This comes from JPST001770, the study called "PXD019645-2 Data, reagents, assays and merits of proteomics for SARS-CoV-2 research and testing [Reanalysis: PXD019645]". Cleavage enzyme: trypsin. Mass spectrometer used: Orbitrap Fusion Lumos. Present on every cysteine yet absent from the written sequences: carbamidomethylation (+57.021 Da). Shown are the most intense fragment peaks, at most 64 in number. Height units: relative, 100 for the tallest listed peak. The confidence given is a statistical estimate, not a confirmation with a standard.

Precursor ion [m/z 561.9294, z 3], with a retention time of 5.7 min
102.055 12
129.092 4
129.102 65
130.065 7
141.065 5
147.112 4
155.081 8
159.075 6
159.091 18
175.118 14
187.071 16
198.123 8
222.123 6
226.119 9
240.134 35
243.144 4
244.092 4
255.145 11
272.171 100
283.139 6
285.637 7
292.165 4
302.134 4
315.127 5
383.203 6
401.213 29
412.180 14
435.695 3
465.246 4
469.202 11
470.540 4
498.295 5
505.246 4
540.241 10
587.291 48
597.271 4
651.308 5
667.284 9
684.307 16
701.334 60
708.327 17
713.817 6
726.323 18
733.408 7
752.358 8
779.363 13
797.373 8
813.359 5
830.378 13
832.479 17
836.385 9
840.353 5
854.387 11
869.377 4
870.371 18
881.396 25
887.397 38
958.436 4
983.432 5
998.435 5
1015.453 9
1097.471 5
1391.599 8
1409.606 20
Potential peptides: {"EKPGAGEGAGENWEPR": "near certain, 99%"}
PTMs: none; Calculated monoisotopic mass: 1682.7649 Da; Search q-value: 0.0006; Order not fixed by the main ion series: E1-K2, P3-E7
Marked peaks: 175.118 y1; 272.171 y2; 401.213 y3; 587.291 y4; 701.334 y5; 830.378 y6; 887.397 y7; 958.436 y8; 1015.453 y9; 713.817 y14++; 797.373 b9; 854.387 b10; 983.432 b11; 1097.471 b12; 255.145 y2-NH3; 383.203 y3-H2O; 285.637 y4-NH3++; 684.307 y5-NH3; 813.359 y6-NH3; 869.377 y7-H2O; 870.371 y7-NH3; 435.695 y7-NH3++; 998.435 y9-NH3; 1409.606 y14-NH3; 240.134 b2-H2O; 465.246 b5-H2O; 651.308 b7-H2O; 708.327 b8-H2O; 779.363 b9-H2O; 836.385 b10-H2O; 540.241 b12-H2O++; 102.055 a1; 155.081 internal-PG; 159.075 internal-GE-CO; 187.071 internal-GE; 226.119 internal-PGA; 244.092 internal-EN; 283.139 internal-PGAG; 315.127 internal-GAGE; 412.180 internal-PGAGE; 469.202 internal-PGAGEG; 159.091 immonium W